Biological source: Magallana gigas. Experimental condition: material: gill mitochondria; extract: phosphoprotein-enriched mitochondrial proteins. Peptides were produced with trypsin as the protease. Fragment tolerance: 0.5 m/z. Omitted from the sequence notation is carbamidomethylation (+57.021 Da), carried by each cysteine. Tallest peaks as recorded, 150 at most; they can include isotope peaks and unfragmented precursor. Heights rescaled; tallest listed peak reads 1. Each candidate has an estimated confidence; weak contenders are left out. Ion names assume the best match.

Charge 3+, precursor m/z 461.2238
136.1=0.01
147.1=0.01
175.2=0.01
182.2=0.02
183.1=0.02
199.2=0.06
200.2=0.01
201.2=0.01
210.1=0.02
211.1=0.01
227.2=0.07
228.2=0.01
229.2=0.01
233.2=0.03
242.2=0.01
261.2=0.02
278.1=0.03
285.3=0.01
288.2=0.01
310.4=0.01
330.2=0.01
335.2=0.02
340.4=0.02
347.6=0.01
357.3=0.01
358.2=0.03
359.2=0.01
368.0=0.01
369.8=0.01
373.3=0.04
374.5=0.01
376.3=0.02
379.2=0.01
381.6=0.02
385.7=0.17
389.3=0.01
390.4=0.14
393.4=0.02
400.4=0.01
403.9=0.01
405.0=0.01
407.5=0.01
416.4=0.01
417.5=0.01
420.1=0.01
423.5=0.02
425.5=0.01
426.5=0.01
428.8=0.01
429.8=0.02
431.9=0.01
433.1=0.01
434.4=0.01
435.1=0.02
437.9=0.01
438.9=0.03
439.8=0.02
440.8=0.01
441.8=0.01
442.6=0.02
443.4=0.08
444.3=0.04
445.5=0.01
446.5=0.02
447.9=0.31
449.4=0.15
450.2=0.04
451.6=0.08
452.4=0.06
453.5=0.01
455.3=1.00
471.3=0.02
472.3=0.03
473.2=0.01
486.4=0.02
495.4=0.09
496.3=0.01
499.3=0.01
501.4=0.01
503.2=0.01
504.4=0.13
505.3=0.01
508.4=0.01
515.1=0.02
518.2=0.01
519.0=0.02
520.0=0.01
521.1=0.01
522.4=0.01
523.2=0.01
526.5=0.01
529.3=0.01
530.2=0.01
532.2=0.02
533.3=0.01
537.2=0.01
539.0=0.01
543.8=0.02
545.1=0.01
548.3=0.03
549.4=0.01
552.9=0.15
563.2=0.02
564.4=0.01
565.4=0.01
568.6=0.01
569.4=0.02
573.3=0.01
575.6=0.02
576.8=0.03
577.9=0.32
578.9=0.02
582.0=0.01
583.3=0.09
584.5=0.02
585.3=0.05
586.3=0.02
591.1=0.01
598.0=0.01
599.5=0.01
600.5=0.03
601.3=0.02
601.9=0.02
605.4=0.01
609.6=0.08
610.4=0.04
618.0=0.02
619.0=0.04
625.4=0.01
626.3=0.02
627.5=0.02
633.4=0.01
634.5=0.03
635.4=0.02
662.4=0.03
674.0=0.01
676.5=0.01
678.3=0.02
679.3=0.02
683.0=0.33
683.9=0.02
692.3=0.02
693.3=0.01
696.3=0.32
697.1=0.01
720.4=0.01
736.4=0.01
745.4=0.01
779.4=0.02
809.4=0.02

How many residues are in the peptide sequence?
Length: 11 residues.

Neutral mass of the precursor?
The neutral mass is 1380.650 Da, from (m/z − 1.00728) × 3.

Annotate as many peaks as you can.
ion	m/z
y4	472.3
y6 2+ +CF	390.4
y7 2+ +D	447.9
y8 2+ +I	504.4
y9 2+ +F	577.9
y9 3+	385.7
y8-H2O 2+	495.4
b3-NH3	358.2
b4-NH3	471.3
b5-H2O	585.3
b10-H2O 2+ or b10-NH3 2+	609.6
prec-H2O 3+	455.3
b3-NH3 isotope	359.2
y4 isotope	473.2

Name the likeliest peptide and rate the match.
  QVFIDCFHSTK | 99%